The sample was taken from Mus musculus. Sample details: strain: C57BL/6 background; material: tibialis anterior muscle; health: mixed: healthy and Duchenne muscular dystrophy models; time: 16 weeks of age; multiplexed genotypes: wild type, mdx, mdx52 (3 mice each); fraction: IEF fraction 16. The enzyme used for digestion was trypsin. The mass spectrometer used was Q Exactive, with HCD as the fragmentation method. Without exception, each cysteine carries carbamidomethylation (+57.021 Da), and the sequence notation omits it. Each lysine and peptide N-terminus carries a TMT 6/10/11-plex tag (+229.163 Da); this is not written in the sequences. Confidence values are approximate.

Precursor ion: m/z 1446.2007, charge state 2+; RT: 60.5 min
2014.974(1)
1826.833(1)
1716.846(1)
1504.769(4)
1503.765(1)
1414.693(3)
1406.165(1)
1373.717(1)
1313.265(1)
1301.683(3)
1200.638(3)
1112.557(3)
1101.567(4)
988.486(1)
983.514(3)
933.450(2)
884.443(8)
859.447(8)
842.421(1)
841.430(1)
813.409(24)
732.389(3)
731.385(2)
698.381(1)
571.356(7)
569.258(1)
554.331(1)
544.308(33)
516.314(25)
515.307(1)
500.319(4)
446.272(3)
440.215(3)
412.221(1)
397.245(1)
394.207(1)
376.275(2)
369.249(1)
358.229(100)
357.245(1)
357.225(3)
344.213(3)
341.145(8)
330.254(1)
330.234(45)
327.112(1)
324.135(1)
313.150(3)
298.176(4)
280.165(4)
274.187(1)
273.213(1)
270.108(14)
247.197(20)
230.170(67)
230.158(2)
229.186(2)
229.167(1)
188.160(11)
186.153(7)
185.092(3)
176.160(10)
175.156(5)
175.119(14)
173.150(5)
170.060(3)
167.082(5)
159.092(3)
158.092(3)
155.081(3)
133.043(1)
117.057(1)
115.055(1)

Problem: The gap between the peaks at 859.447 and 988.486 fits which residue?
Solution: The gap comes to 129.039. The residue that fits is glutamate (E), residue mass 129.043.

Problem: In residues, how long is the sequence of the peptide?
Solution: Its length is 23 residues.

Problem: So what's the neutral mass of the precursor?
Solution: 2890.387 Da = 2 × (m/z − 1.00728).

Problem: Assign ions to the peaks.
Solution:
175.119	y1 +R
274.187	y2 +V
571.356	y5 +PSI
731.385	y6 +C
859.447	y7 +Q
988.486	y8 +E
1101.567	y9 +L
1200.638	y10 +V
1301.683	y11 +T
1503.765	y13 +MA
358.229	b1 +Q
544.308	b2 +W
698.381	b4 +PG
813.409	b5 +D
884.443	b6 +A
983.514	b7 +V
1112.557	b8 +E
158.092	y1-NH3
554.331	y5-NH3
841.430	y7-H2O
842.421	y7-NH3
330.234	a1
516.314	a2
155.081	int PG
167.082	int PS-H2O
185.092	int PS
270.108	int PGD
280.165	int PSI-H2O
298.176	int PSI
341.145	int PGDA
397.245	int PSIV
440.215	int PGDAV
569.258	int PGDAVE
133.043	C(cam) immonium
159.092	W immonium
230.170	tag ion

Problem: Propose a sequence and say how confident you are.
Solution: QWPGDAVEM[Oxidation]EMATVLEQCPSIVR, good